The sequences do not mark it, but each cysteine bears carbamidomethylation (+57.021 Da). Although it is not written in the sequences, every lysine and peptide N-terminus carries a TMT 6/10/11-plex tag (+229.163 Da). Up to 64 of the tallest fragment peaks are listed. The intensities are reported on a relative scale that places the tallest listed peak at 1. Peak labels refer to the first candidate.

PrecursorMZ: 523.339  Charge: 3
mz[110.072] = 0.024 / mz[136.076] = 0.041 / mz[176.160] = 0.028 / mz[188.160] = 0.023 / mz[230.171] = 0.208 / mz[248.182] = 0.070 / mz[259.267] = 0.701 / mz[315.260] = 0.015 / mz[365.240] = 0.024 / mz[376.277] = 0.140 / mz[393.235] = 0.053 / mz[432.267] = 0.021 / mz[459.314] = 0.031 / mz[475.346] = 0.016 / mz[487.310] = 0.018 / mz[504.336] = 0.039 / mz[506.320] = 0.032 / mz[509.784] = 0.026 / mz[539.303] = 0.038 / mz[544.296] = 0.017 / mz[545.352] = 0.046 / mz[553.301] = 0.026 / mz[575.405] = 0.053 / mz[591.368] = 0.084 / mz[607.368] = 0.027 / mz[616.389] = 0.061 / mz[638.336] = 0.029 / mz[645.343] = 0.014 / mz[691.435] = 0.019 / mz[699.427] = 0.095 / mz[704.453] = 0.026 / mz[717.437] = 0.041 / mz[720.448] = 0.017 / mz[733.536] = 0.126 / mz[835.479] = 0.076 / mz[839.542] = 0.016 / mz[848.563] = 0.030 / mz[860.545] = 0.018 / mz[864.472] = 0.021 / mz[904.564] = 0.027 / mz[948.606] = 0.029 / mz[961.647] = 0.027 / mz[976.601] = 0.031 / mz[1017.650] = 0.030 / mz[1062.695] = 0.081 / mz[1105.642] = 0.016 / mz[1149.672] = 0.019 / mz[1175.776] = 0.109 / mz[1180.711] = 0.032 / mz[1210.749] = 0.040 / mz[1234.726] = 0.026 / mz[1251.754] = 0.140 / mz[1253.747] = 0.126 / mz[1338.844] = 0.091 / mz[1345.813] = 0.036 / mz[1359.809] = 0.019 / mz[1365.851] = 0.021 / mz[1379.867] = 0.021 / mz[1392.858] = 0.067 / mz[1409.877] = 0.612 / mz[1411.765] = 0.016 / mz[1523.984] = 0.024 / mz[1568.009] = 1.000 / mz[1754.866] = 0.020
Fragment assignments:
y1 +K	376.277
y2 +K	733.536
y3 +D	848.563
y4 +I	961.647
y5 +T	1062.695
y6 +I	1175.776
b1 +Y	393.235
b2 +I	506.320
b3 +T	607.368
b4 +I	720.448
b5 +D	835.479
a1	365.240
parent	1568.009
imm. Y	136.076
intact tag	230.171
Possible identities:
- YITIDKK (confidence 0.99)
PTMs: only the fixed ones; Calculated mass: 1566.9954 Da; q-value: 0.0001; Observed mass: 1566.995 Da; Order taken from the database: none

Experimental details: The sample is from Bacillus subtilis PY79. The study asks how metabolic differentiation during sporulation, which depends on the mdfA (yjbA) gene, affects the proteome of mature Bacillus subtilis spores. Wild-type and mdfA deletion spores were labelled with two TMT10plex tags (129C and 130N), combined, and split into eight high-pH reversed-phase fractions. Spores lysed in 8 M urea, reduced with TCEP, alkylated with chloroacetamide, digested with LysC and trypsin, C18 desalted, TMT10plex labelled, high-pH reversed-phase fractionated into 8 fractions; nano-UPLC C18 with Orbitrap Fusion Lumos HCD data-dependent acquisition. Sample details: strain: PY79; material: mature spores; extract: high pH reversed-phase peptide fraction; fraction: 6. The digesting enzyme was trypsin.